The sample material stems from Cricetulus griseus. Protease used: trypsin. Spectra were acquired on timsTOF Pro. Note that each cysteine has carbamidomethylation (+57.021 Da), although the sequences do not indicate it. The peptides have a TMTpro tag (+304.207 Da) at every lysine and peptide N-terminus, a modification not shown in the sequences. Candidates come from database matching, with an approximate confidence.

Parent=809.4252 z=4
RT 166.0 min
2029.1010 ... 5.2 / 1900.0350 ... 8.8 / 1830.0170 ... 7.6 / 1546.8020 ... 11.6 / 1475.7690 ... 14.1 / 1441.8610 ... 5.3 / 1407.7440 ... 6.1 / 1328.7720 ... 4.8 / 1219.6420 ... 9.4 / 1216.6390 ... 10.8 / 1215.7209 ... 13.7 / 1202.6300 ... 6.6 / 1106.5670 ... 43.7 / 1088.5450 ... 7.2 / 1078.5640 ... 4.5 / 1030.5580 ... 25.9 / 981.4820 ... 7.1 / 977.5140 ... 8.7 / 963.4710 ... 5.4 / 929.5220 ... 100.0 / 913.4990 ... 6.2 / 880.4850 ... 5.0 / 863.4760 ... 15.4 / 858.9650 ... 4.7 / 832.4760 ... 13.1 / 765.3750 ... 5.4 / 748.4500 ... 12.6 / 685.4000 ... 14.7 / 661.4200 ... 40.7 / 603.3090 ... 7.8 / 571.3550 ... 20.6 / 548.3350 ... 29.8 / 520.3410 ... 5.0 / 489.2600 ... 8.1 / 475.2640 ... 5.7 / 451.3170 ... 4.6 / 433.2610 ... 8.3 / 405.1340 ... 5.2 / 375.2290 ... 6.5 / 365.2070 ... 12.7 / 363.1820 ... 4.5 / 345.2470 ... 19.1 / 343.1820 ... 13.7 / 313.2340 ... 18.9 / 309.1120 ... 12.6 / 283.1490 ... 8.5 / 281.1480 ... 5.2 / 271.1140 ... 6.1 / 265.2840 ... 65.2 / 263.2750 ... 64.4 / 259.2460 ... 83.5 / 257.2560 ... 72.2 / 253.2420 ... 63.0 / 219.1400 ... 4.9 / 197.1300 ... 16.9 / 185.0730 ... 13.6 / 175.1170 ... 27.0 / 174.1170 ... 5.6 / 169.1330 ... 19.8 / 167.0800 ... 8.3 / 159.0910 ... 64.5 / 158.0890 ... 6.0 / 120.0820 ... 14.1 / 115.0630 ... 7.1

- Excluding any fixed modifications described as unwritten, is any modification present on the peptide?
  None.

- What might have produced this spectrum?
  SGVISDNELQQALSNGTWTPFNPVTVR, confident, 99%

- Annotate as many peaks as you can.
  * 120.0820 = F immonium
* 159.0910 = W immonium
* 169.1330 = PV-CO internal
* 175.1170 = y_1
* 197.1300 = PV internal
* 375.2290 = y_3
* 520.3410 = a_3
* 548.3350 = b_3
* 571.3550 = y_5
* 661.4200 = b_4
* 685.4000 = y_6
* 748.4500 = b_5
* 832.4760 = y_7
* 863.4760 = b_6
* 929.5220 = y_8
* 977.5140 = b_7
* 1030.5580 = y_9
* 1078.5640 = a_8
* 1088.5450 = b_8-H2O
* 1106.5670 = b_8
* 1202.6300 = b_9-NH3
* 1216.6390 = y_10
* 1219.6420 = b_9
* 1475.7690 = b_11
* 1546.8020 = b_12

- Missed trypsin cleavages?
  No.

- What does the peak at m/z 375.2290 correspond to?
  m/z 375.2290 is assigned as y_3, that is, the last 3 residues (TVR), charge 1+.